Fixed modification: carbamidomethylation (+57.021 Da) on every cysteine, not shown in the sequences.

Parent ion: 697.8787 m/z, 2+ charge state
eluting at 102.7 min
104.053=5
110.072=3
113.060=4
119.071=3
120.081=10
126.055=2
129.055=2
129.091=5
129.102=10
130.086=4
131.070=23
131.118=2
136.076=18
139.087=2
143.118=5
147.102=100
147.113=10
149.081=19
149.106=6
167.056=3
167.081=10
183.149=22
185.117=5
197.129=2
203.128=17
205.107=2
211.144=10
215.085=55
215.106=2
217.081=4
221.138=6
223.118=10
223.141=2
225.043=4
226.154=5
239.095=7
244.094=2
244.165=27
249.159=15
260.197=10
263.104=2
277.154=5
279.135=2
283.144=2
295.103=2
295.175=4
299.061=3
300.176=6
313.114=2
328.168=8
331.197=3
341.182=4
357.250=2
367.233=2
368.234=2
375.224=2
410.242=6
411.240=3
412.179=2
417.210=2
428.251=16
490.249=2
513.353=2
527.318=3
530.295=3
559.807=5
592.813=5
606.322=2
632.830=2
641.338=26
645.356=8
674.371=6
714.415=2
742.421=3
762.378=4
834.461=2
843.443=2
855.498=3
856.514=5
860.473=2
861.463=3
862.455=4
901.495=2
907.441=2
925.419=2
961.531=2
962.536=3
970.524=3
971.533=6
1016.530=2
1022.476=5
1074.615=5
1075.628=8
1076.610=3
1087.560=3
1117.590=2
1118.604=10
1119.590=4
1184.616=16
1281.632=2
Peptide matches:
  LPPADQVALDDLK	very high, 99%
Mods: none
Elemental formula: C62H103N15O21
Theoretical neutral mass: 1393.7453 Da
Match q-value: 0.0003
From protein: AAA+ ATPase domain-containing protein (CHLRE_02g107050v5, A0A2K3E2P7)
Residues: 745-757
Taxon: Chlamydomonas reinhardtii
Neutral mass: 1393.743 Da
Residues the ladder does not order: Q6-V7, A8-L9
Interpreted peaks:
  129.102 y1-H2O
  130.086 y1-NH3
  147.113 y1
  183.149 a2
  211.144 b2
  260.197 y2
  375.224 y3
  490.249 y4
  592.813 y11 2+
  632.830 y12-NH3 2+
  641.338 y12 2+
  674.371 y6
  901.495 y8
  1016.530 y9
  1087.560 y10
  1184.616 y11

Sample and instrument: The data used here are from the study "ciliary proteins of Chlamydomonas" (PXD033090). Sample origin: Chlamydomonas reinhardtii. Recorded for this sample: strain: 21gr (CC-1690, mt+); genotype: wild type; material: cilia. The proteins were cleaved with trypsin. Which instrument and fragmentation? Q Exactive HF and HCD.